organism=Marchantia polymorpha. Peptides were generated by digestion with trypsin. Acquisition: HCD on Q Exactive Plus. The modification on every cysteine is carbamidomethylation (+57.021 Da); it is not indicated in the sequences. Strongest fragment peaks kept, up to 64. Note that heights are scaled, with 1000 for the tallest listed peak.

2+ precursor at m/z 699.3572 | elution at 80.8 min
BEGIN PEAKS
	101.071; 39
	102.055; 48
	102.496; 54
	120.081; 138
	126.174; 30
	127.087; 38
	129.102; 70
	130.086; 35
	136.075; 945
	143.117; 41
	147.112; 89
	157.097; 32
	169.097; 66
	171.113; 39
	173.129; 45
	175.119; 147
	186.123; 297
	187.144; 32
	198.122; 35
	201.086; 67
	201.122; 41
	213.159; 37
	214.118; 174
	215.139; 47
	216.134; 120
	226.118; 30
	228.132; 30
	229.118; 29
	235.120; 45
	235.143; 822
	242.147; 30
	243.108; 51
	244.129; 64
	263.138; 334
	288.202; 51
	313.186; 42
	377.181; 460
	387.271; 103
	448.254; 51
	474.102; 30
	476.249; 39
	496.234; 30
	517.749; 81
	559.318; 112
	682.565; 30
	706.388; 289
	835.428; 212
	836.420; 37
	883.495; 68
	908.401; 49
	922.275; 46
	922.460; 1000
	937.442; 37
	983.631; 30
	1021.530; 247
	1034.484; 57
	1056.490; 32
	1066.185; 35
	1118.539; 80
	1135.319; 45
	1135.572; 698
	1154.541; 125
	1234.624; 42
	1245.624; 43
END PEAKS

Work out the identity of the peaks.
y1 +R at 175.119, y2 +I at 288.202, y3 +V at 387.271, y5 +GD at 559.318, y6 +F at 706.388, y7 +E at 835.428, y8 +S at 922.460, y9 +V at 1021.530, y10 +N at 1135.572, b2 +YV at 263.138, b3 +N at 377.181, b4 +V at 476.249, y10-NH3 at 1118.539, a2 at 235.143, a4 at 448.254, int VN-CO at 186.123, int VI at 213.159, int VN at 214.118, int VNV at 313.186, immonium E at 102.055, immonium F at 120.081, immonium Y at 136.075

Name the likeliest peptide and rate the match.
YVNVSEFGDVIR (99%)

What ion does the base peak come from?
The peak at m/z 922.460 is assigned to y8, which represents the last 8 residues (SEFGDVIR), charge 1+.